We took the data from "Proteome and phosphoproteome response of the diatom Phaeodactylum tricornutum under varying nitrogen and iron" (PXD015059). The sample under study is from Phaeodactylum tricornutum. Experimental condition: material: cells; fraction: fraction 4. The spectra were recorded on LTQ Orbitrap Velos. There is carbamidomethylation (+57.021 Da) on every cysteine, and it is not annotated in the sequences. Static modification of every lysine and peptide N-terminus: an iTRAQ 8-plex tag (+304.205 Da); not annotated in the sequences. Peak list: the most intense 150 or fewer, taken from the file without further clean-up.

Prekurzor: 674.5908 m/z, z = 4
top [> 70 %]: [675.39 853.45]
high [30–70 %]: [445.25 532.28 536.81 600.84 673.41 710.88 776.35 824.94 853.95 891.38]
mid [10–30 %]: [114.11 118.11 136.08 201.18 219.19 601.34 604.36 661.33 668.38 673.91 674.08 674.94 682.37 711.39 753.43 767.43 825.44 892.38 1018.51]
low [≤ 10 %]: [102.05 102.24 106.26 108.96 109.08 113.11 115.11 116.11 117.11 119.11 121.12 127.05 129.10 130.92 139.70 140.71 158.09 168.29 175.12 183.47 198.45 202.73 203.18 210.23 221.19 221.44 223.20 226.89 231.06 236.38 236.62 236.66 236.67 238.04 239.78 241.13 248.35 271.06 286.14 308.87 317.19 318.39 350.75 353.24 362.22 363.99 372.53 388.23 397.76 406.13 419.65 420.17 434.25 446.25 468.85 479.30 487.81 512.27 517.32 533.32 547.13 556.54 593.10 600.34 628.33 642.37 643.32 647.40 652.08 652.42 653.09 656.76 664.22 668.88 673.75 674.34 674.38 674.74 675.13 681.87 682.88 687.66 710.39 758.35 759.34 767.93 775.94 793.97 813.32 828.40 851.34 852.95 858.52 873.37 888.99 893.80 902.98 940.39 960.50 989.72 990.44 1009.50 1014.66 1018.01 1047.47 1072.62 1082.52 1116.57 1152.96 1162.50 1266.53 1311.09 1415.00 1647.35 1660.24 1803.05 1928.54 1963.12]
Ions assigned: y1 +R at 175.12, y3 +AA at 317.19, y4 +A at 388.23, y5 +G at 445.25, y6 +S at 532.28, y7 +E at 661.33, y8 +D at 776.35, y9 +D at 891.38, y10 +V at 990.44, y11 +G at 1047.47, y12 +D at 1162.50, b2²⁺ +GK at 397.76, b3²⁺ +Y at 479.30, b4 +D at 1072.62, b4²⁺ at 536.81, b5²⁺ +Q at 600.84, b6²⁺ +Y at 682.37, b7²⁺ +G at 710.88, b8²⁺ +L at 767.43, b9²⁺ +D at 824.94, b10²⁺ +G at 853.45, b11²⁺ +V at 902.98, b12²⁺ +D at 960.50, b13²⁺ +D at 1018.01, b14²⁺ +E at 1082.52, y1-NH3 at 158.09, y7-H2O at 643.32, y8-H2O at 758.35, y9-H2O at 873.37, b13-NH3²⁺ at 1009.50, DD internal at 231.06, GLD internal at 286.14, KYD internal at 711.39, imm E at 102.05, imm Y at 136.08, reporter ion at 113.11, reporter ion at 114.11, reporter ion at 115.11, reporter ion at 116.11, reporter ion at 117.11, reporter ion at 118.11, reporter ion at 119.11, reporter ion at 121.12, y5 13C at 446.25, b5²⁺ 13C at 601.34, b6²⁺ 13C at 682.88, y8-H2O 13C at 759.34, b8²⁺ 13C at 767.93, b9²⁺ 13C at 825.44, b10²⁺ 13C at 853.95, y9 13C at 892.38, b13²⁺ 13C at 1018.51
Sequence: GKYDQYGLDGVDDESGAAAR - almost certain, 99%
PTMs: only the fixed ones
Molecular formula: C101[13C]14H179N31[15N]2O41
Share of listed intensity explained: 59%
Neutral mass: 2694.334 Da
Residues the ladder does not order: G1-K2